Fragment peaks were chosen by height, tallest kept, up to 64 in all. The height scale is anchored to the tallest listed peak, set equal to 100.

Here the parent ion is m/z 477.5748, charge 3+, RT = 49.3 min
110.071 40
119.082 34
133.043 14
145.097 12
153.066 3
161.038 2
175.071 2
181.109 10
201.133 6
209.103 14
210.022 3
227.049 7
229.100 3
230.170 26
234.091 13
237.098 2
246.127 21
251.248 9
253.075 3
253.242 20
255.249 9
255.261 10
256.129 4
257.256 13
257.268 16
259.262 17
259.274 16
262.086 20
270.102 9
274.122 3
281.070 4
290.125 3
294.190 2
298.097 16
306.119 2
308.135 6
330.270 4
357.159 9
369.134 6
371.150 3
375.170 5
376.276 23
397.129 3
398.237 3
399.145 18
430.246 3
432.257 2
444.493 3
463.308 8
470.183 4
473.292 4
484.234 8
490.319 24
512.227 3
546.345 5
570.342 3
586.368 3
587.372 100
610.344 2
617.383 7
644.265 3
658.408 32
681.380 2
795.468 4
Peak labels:
- 376.276: y1+
- 490.319: y2+
- 587.372: y3+
- 294.190: y3++
- 658.408: y4+
- 795.468: y5+
- 398.237: y5++
- 262.086: b2+
- 375.170: b3+
- 473.292: y2-NH3+
- 570.342: y3-NH3+
- 357.159: b3-H2O+
- 234.091: a2+
- 181.109: internal-HA-CO
- 209.103: internal-HA
- 246.127: internal-C[+57.0215]I-CO
- 270.102: internal-C[+57.0215]H-CO
- 274.122: internal-C[+57.0215]I
- 298.097: internal-C[+57.0215]H
- 369.134: internal-C[+57.0215]HA
- 399.145: internal-TC[+57.0215]H
- 470.183: internal-TC[+57.0215]HA
- 512.227: internal-ITC[+57.0215]H
- 110.071: imm. H
- 133.043: imm. C(cam)
- 230.170: cleaved tag
Plausible peptides: {"TC[+57.0215]ITC[+57.0215]HAPNK[+229.1629]": "99%"}
Modifications: carbamidomethylation on C2, carbamidomethylation on C5 and a TMT 6/10/11-plex tag on K10
Explained intensity: 62%
Bond coverage: 7 of 9
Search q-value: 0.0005
From protein: VWFD domain-containing protein (MGAL_10B075027, A0A8B6DL53)
Species: Mytilus galloprovincialis
Neutral mass: 1429.703 Da
Stretches of unproven order: T1-C2, T4-C5

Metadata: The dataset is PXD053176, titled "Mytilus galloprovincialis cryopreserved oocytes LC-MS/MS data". Species sampled: Mytilus galloprovincialis. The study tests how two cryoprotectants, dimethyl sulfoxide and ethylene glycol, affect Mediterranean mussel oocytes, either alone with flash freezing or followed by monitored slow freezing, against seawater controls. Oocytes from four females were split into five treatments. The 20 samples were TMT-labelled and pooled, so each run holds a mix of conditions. Recorded for this sample: material: oocytes; multiplexed conditions: seawater control, DMSO 1.5 M, ethylene glycol 1.5 M, each cryoprotectant with flash freezing or monitored slow freezing; fraction: 3. Enzyme: trypsin. Data acquired on LTQ Orbitrap Elite.